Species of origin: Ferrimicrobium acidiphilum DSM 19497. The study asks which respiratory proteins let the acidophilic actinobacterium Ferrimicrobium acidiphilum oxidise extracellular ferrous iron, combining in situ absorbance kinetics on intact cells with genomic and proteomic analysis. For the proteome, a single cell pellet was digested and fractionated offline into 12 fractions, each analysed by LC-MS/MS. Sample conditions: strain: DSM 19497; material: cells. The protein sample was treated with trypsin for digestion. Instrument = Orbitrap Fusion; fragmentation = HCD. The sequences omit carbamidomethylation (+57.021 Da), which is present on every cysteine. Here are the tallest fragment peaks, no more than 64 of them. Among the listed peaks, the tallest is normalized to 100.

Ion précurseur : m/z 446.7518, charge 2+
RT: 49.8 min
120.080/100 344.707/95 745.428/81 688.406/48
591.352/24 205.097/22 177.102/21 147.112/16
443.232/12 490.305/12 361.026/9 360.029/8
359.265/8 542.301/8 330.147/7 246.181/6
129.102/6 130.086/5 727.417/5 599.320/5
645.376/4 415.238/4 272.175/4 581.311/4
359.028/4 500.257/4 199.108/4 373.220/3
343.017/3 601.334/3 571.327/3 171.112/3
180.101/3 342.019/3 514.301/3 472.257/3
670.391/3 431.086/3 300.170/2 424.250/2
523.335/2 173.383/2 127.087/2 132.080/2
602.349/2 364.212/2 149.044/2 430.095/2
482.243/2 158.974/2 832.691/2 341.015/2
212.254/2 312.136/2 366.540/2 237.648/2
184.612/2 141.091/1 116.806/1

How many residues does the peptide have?
Residue count: 8.

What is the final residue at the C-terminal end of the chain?
K = lysine.

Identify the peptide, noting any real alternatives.
FGPTMLVK - secure

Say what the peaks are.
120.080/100 [Imm-F] 344.707/95 [y6++] 745.428/81 [y7] 688.406/48 [y6]
591.352/24 [y5] 205.097/22 [b2] 177.102/21 [a2] 147.112/16 [y1]
443.232/12 [PTML internal] 490.305/12 [y4] 361.026/9 [?] 360.029/8 [?]
359.265/8 [y3] 542.301/8 [PTMLV internal] 330.147/7 [PTM internal] 246.181/6 [y2]
129.102/6 [y1-H2O] 130.086/5 [y1-NH3] 727.417/5 [y7-H2O] 599.320/5 [?]
645.376/4 [?] 415.238/4 [?] 272.175/4 [?] 581.311/4 [?]
359.028/4 [?] 500.257/4 [?] 199.108/4 [PT internal] 373.220/3 [y7++]
343.017/3 [?] 601.334/3 [?] 571.327/3 [?] 171.112/3 [PT-CO internal]
180.101/3 [?] 342.019/3 [?] 514.301/3 [?] 472.257/3 [?]
670.391/3 [y6-H2O] 431.086/3 [?] 300.170/2 [?] 424.250/2 [?]
523.335/2 [?] 173.383/2 [?] 127.087/2 [?] 132.080/2 [?]
602.349/2 [?] 364.212/2 [y7-H2O++] 149.044/2 [?] 430.095/2 [?]
482.243/2 [?] 158.974/2 [?] 832.691/2 [?] 341.015/2 [?]
212.254/2 [?] 312.136/2 [PTM-H2O internal] 366.540/2 [?] 237.648/2 [?]
184.612/2 [?] 141.091/1 [?] 116.806/1 [?]

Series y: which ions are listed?
y1, y2, y3, y4, y5, y6 and y7.

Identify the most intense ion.
The peak at m/z 120.080 is Imm-F: the immonium ion of phenylalanine.

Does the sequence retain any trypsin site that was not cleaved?
The peptide contains none.

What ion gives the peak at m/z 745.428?
m/z 745.428, ion y7, the last 7 residues (GPTMLVK), charge 1+.